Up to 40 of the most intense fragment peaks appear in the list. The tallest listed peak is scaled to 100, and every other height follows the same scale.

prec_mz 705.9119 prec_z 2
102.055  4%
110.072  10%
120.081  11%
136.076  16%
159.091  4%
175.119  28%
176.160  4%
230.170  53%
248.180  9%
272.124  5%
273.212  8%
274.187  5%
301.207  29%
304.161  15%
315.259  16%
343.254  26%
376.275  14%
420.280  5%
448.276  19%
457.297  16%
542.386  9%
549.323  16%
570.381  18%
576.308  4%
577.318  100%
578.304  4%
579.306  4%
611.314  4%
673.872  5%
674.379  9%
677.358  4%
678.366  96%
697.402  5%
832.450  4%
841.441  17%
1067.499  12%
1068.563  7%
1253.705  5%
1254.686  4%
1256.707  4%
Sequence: (+229.16)-INIPPLTEER, 99%
Modified residues: a TMT 6/10/11-plex tag on the N-terminus
Calculated mass: 1409.8081 Da
Explained intensity: 34%
Backbone bonds with an ion: 5 of 9
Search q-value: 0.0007
From protein: Ribosome-recycling factor (frr, A0A6P1ZM55)
Residues the ladder does not order: P4-E8
Peak labels:
  102.055 imm(E)
  175.119 y1
  230.170 intact tag
  304.161 y2
  315.259 a1
  343.254 b1
  457.297 b2
  542.386 a3
  570.381 b3
  697.402 parent-NH3++
  841.441 y7
  1068.563 y9

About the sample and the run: Source organism: Oceanidesulfovibrio marinus. Proteins were digested with trypsin. How were the spectra acquired? On Q Exactive Plus, using HCD.